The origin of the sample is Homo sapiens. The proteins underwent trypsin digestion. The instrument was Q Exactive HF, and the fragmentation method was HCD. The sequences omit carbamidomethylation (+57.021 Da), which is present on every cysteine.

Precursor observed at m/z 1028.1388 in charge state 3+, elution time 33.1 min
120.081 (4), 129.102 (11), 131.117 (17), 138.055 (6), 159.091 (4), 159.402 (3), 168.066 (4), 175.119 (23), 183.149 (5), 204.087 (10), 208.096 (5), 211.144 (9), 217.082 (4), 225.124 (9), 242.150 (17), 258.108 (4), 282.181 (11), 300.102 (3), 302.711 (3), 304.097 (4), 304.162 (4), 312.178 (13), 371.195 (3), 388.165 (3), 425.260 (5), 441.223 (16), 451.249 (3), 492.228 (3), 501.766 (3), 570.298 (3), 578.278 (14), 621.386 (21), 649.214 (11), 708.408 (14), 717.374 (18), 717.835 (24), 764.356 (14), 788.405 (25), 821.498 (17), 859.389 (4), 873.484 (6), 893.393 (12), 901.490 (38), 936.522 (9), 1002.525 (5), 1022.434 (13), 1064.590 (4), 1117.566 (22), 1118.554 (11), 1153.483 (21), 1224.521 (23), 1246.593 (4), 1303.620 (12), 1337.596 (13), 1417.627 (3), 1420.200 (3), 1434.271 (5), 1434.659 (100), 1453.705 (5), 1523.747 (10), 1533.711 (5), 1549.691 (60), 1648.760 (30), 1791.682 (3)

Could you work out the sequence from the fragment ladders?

With a charge of 3+, the precursor at m/z 1028.1388 amounts to 3081.395 Da as a neutral molecule.

y series (read from the C-terminus; start 19.018, water plus a proton):
y1 175.119: +156.101 = R
y2 304.162: +129.043 = E
y3 441.223: +137.061 = H
y4 578.278: +137.055 = H
y5 764.356: +186.078 = W
y6 893.393: +129.037 = E
y7 1022.434: +129.041 = E
y8 1153.483: +131.049 = M
y9 1224.521: +71.038 = A
y10 1337.596: +113.075 = L/I
y12 1533.711: +196.115 = a mass that would fit P + V
From the final y ion to the whole peptide (MH+): 1548.69 = a gap that this step does not resolve

b ladder as read from the N-terminus, with a proton (1.007) as the base:
b ion 570.298: +569.291 = a gap that this step does not resolve
b ion 717.374: +147.076 = F
b ion 788.405: +71.031 = A
b ion 901.490: +113.085 = L/I
b ion 1002.525: +101.035 = T
b ion 1117.566: +115.041 = D
b ion 1246.593: +129.027 = E
b ion 1303.620: +57.027 = G
b ion 1434.659: +131.039 = M
b ion 1549.691: +115.032 = D
b ion 1648.760: +99.069 = V

Joining the ladders at b 1648.760 and y 1337.596: 97.05 = P

That gives <569.291>FALTDEGMDVPLAMEEWHHER; these steps do not settle the rest. L = Leu or Ile.

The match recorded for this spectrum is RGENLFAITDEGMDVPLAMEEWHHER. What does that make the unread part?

The gap of 569.291 is RGENL, calculated 569.292.
Calculated mass 3081.407 Da; observed 3081.395 Da.

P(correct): 99%
Annotated peaks: 175.119 (y1+); 304.162 (y2+); 441.223 (y3+); 578.278 (y4+); 764.356 (y5+); 893.393 (y6+); 1022.434 (y7+); 1153.483 (y8+); 1224.521 (y9+); 1337.596 (y10+); 1533.711 (y12+); 570.298 (b5+); 717.374 (b6+); 788.405 (b7+); 901.490 (b8+); 451.249 (b8++); 1002.525 (b9+); 501.766 (b9++); 1117.566 (b10+); 1246.593 (b11+); 1303.620 (b12+); 1434.659 (b13+); 717.835 (b13++); 1549.691 (b14+); 1648.760 (b15+); 1417.627 (b13-NH3+); 183.149 (internal PL-CO); 211.144 (internal PL); 217.082 (internal TD); 282.181 (internal PLA); 304.097 (internal GMD); 120.081 (imm. F); 159.091 (imm. W)